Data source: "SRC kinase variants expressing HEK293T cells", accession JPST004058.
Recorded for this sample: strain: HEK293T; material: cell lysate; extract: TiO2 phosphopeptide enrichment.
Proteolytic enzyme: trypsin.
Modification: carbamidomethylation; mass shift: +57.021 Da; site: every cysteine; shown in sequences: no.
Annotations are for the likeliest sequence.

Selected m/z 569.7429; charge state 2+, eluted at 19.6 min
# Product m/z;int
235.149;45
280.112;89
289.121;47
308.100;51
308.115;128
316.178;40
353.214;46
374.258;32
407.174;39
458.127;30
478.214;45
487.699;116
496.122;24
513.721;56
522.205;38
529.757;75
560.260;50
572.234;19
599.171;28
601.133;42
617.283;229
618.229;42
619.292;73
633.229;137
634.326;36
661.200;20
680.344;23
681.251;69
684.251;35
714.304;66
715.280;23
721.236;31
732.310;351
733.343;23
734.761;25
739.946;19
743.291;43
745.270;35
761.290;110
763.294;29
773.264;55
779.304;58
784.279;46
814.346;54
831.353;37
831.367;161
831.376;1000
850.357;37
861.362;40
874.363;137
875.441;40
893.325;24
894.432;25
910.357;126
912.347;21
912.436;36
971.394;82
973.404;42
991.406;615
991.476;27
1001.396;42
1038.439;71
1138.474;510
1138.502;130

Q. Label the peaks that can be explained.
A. 374.258: y3+, 617.283: y4+, 732.310: y5+, 831.376: y6+, 991.406: y7+, 308.100: b2+, 407.174: b3+, 522.205: b4+, 714.304: y5-H2O+, 715.280: y5-NH3+, 814.346: y6-NH3+, 973.404: y7-H2O+, 487.699: y7-NH3++, 280.112: a2+, 1138.474: prec+

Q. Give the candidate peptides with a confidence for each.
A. FCVDY[Phospho]AKR (99%)